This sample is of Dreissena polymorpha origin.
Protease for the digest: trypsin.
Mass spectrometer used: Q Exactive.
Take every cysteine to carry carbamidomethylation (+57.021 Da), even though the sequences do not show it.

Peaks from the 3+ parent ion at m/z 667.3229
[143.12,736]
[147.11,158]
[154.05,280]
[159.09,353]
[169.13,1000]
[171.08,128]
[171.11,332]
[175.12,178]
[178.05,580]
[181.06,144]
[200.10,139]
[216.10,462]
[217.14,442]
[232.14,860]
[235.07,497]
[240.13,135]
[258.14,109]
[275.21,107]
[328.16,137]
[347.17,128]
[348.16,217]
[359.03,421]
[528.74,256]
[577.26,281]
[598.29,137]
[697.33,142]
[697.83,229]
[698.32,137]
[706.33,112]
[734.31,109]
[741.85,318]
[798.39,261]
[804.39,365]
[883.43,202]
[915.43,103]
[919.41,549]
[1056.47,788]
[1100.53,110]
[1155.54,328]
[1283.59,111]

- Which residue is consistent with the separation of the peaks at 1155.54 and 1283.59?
  The residue matching the gap of 128.05 is glutamine (Q), residue mass 128.06.

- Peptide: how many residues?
  18 residues in total.

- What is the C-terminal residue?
  Arginine [R].

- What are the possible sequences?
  {"AVSM(ox)LAQQVHDNLTEDGR": "secure"}

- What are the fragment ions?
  {"175.12": "y1+ +R", "232.14": "y2+ +G", "347.17": "y3+ +D", "577.26": "y5+ +TE", "804.39": "y7+ +NL", "919.41": "y8+ +D", "1056.47": "y9+ +H", "528.74": "y9++", "1155.54": "y10+ +V", "1283.59": "y11+ +Q", "706.33": "y12++ +Q", "741.85": "y13++ +A", "798.39": "y14++ +L", "915.43": "y16++ +SM(ox)", "171.11": "b2+ +AV", "258.14": "b3+ +S", "697.33": "y12-H2O++", "883.43": "y16-CH4SO++", "240.13": "b3-H2O+", "143.12": "a2+", "200.10": "int. AQ", "235.07": "int. SM(ox)", "328.16": "int. AQQ", "348.16": "int. SM(ox)L", "697.83": "y12-H2O++ M+1"}

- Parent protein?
  ATP-dependent 6-phosphofructokinase (DPMN_022614, A0A9D4NMT4), residues 718 to 735.

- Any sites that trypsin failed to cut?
  Missed sites: 0.

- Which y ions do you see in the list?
  y1, y2, y3, y5, y7, y8, y9, y10, y11, y12, y13, y14 and y16.

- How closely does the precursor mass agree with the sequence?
  Theory gives m/z 667.3216; the error is then +2.0 ppm.